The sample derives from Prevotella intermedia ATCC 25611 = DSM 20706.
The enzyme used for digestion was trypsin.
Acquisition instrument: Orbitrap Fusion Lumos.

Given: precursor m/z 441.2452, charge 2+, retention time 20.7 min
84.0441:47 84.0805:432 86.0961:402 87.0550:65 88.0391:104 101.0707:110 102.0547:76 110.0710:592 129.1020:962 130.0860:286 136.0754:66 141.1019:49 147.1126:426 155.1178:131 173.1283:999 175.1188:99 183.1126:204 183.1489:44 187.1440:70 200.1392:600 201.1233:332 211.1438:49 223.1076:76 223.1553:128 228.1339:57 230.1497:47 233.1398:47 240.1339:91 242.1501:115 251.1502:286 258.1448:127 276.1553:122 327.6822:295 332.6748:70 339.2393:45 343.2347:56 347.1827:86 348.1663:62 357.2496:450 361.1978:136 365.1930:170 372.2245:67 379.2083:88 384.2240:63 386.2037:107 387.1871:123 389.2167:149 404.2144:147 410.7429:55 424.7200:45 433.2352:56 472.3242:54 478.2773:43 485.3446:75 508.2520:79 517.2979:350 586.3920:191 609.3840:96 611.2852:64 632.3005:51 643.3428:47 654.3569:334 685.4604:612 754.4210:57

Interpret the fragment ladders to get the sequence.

The precursor m/z of 441.2452 at charge 2+ translates to a neutral mass of 880.476 Da.

y series, read from the C-terminus, beginning at water plus a proton (19.018):
y1 147.1126: +128.0948 = K
y2 276.1553: +129.0427 = E
y3 404.2144: +128.0591 = Q
y4 517.2979: +113.0835 = L/I
y5 654.3569: +137.0590 = H
Intact peptide (MH+) less the final y ion: 227.13 = a gap (could be A + R, or L/I + N, or Q + V, in either order)

b ions read from the N-terminal end; the starting point is a proton (1.007):
b2 228.1339: +227.1266 = a gap (could be A + R, or L/I + N, or Q + V, in either order)
b3 365.1930: +137.0591 = H
b4 478.2773: +113.0843 = L/I
End of the b ladder to MH+ - H2O: 385.20 = residues left unassigned

Putting the steps together: (227.1266 Da)HLQEK. This is not a full sequence. Read L as L or I.

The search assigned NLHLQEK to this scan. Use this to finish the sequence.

227.1266 Da is NL, whose residues add up to 227.127.
Whole peptide: calculated 880.477 Da, measured 880.476.

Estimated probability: 0.99
Peaks accounted for: 147.11: y1, 276.16: y2, 404.21: y3, 517.30: y4, 654.36: y5, 327.68: y5++, 384.22: y6++, 228.13: b2, 365.19: b3, 478.28: b4, 129.10: y1-H2O, 130.09: y1-NH3, 258.14: y2-H2O, 386.20: y3-H2O, 387.19: y3-NH3, 347.18: b3-H2O, 348.17: b3-NH3, 87.06: a1, 200.14: a2, 379.21: int. HLQ, 508.25: int. HLQE, 84.04: imm. E-H2O, 84.08: imm. K-NH3, 86.10: imm. L/I, 101.07: imm. Q, 102.05: imm. E, 110.07: imm. H